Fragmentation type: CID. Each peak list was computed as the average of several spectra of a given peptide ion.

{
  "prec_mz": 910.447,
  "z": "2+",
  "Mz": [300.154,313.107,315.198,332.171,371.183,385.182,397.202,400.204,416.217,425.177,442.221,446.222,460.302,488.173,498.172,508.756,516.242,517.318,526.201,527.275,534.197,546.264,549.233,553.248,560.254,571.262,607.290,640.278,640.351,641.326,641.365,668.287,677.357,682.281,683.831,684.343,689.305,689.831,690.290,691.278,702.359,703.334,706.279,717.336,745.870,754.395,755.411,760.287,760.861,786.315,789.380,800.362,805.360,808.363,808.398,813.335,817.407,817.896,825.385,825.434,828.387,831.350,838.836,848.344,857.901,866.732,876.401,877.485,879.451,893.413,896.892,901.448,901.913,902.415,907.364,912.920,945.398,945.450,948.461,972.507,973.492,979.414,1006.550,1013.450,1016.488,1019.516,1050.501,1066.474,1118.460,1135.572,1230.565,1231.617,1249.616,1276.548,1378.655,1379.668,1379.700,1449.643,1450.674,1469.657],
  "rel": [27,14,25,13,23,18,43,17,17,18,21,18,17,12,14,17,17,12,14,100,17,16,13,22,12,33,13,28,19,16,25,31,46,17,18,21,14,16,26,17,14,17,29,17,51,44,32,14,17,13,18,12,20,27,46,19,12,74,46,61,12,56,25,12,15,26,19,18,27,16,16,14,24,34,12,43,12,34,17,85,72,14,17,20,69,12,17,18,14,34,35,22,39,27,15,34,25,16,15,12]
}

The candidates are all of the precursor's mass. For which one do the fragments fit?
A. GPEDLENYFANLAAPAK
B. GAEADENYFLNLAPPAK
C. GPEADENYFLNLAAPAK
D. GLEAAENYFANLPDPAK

Candidate D.

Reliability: 0.99
What each peak is: 300.154 is b3 | 315.198 is y3 | 371.183 is b4 | 425.177 is NYF internal | 442.221 is b5 | 527.275 is y5 | 553.248 is b6-18 | 571.262 is b6 | 640.351 is y6 | 668.287 is b7-17 | 689.831 is y12^2 | 754.395 is y7 | 755.411 is y7 iso1 | 760.861 is y14^2 | 808.398 is y8-17 | 825.385 is y15^2 | 825.434 is y8 | 831.350 is b8-17 | 848.344 is b8 | 901.448 is precursor-18^2 | 901.913 is precursor-17^2 | 902.415 is precursor-17^2 iso1 | 972.507 is y9 | 1066.474 is b10 | 1135.572 is y10 | 1231.617 is y11-18 | 1249.616 is y11 | 1276.548 is b12-17 | 1378.655 is y12 | 1449.643 is y13